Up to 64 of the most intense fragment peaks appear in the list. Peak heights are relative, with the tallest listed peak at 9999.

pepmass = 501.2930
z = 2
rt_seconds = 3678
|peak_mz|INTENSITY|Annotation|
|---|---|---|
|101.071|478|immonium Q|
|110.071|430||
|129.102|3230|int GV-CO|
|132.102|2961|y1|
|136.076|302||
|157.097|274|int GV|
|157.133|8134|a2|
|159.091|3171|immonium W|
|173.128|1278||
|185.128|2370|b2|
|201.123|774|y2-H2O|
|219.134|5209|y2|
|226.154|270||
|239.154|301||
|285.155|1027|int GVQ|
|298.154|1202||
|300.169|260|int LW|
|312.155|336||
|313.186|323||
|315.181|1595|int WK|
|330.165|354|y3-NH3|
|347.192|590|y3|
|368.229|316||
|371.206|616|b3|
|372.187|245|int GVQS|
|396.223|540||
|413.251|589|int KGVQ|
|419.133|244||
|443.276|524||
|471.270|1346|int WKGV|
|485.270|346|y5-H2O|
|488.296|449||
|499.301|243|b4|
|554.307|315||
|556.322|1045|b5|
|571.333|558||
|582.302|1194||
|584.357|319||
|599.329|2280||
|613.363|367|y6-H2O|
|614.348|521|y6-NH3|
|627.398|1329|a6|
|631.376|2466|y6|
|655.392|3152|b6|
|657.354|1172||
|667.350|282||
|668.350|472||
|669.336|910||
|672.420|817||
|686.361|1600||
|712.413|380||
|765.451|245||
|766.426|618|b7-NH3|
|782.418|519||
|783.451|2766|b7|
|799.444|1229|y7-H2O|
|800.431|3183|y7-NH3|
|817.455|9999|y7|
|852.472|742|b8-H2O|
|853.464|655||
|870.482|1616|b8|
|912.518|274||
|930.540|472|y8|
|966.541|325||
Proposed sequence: ALWKGVQSL
Probability: 99%
Modified residues: none
Formula: C47H76N12O12
Mass error: +0.9 ppm
Bonds covered: 8 of 8
Order not fixed by the main ion series: none

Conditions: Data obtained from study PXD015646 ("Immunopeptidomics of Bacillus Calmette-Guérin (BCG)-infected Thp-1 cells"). The sample: organism: Homo sapiens infected with Mycobacterium bovis BCG; strain: THP-1; material: macrophage-like cells (PMA-differentiated); treatment: infection with BCG-GFP; extract: HLA class I-bound peptides (W6/32 immunoprecipitation); fraction: pooled even HPLC fractions. Digestion protocol: none (no protease). Instrument used: Orbitrap Fusion Lumos.